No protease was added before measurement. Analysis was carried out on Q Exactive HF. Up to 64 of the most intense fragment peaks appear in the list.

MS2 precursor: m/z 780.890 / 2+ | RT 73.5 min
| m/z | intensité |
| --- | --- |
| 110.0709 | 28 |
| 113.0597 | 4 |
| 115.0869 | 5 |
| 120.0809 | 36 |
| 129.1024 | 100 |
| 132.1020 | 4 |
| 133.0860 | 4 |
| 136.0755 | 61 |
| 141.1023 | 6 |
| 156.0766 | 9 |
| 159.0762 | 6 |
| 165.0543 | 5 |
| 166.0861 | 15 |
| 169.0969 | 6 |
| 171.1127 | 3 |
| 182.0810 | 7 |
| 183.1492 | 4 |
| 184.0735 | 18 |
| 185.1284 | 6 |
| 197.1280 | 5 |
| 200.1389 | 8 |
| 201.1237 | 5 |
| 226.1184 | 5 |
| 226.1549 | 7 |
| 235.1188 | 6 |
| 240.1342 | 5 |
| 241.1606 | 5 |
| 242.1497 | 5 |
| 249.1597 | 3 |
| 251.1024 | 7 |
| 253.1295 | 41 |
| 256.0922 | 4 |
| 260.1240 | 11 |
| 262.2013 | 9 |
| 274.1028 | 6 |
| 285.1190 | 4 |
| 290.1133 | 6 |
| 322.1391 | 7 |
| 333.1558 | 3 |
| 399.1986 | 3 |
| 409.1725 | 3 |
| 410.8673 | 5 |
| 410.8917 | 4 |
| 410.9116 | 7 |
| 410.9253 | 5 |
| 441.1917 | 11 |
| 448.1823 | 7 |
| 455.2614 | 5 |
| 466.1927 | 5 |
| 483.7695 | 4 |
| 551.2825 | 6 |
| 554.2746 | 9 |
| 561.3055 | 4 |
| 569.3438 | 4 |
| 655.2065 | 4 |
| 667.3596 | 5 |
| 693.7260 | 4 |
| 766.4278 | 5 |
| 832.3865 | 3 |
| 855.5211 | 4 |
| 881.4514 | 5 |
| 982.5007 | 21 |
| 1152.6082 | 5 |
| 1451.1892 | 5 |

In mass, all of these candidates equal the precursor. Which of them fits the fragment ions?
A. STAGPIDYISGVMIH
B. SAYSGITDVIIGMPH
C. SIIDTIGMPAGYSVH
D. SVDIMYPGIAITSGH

B fits best. Ion types: b and y; matched: 2 for A, 13 for B, 2 for C and 1 for D.

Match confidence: 99%
Peak annotations: imm(H) (110.07), imm(Y) (136.08), y1 (156.08), b2 (159.08), y2-H2O (235.12), y2 (253.13), b3 (322.14), b4 (409.17), y4 (441.19), b5-H2O (448.18), b5 (466.19), y5 (554.27), y6 (667.36), y7 (766.43), y8 (881.45), y9 (982.50), y11 (1152.61)